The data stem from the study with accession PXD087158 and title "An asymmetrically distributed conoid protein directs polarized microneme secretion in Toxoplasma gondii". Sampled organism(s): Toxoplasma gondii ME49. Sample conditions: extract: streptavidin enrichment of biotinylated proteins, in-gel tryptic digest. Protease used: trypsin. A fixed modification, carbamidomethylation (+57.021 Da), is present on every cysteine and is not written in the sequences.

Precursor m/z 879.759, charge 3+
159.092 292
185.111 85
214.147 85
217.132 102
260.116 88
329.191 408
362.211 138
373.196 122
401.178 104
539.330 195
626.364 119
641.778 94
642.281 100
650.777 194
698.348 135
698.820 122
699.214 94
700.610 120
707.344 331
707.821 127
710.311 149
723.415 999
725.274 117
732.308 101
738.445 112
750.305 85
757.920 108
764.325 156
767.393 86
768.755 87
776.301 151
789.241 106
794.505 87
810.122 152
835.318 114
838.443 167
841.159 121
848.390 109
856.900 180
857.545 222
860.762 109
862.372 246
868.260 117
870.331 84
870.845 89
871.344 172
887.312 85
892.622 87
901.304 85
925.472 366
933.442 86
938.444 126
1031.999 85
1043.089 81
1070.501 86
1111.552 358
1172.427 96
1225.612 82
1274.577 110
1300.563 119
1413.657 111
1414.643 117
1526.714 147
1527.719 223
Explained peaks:
329.191 → y3 +PGR
539.330 → y5 +PL
626.364 → y6 +S
723.415 → y7 +P
362.211 → y7 2+
838.443 → y8 +D
925.472 → y9 +S
1111.552 → y10 +W
401.178 → b3 +DRE
710.311 → b6 +PPD
650.777 → b12 2+
1526.714 → b14 +LL
856.900 → b15 2+ +W
750.305 → b7-NH3
641.778 → b12-H2O 2+
848.390 → b15-NH3 2+
159.092 → imm. W
642.281 → b12-H2O 2+ iso1
1527.719 → b14 iso1
Proposed peptide: DREPPDGGLM(+15.99)TDLLWSDPSPLPGR
Confidence: 90%
Close rivals: nothing close
Calculated monoisotopic mass: 2636.2541 Da
Share of listed intensity explained: 45%
Bonds covered: 10 of 23
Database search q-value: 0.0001